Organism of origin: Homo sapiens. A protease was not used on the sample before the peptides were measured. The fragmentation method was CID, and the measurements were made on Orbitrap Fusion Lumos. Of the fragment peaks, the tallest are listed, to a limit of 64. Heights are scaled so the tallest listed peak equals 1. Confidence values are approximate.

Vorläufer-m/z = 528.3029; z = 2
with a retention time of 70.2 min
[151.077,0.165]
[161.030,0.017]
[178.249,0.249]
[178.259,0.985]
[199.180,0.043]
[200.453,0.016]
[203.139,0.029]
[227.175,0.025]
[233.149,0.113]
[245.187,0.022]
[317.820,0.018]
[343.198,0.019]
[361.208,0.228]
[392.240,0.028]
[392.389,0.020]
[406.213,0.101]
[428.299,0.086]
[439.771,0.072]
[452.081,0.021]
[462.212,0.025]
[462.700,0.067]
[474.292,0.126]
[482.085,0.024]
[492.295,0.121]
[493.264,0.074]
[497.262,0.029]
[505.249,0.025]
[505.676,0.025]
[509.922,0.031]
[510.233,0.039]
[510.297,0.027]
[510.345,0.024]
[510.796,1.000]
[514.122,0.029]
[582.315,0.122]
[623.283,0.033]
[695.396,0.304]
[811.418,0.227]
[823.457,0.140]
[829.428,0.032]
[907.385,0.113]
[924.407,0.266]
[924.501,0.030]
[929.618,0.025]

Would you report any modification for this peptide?
Negative.

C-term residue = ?
Leucine or isoleucine, written L/I.

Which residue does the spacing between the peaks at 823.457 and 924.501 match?
The difference is 101.044, which corresponds to threonine (T), residue mass 101.048.

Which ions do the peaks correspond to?
199.180: a2
227.175: b2
233.149: y2
343.198: y3-H2O
361.208: y3
474.292: y4
582.315: b5
695.396: b6
811.418: y7-H2O
823.457: b7
829.428: y7
924.501: b8

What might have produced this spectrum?
ILPEELQTL, 0.99

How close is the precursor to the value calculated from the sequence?
The theoretical value, m/z 528.3028, yields a relative error of +0.2 ppm.

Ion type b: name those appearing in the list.
b2, b5, b6, b7 and b8.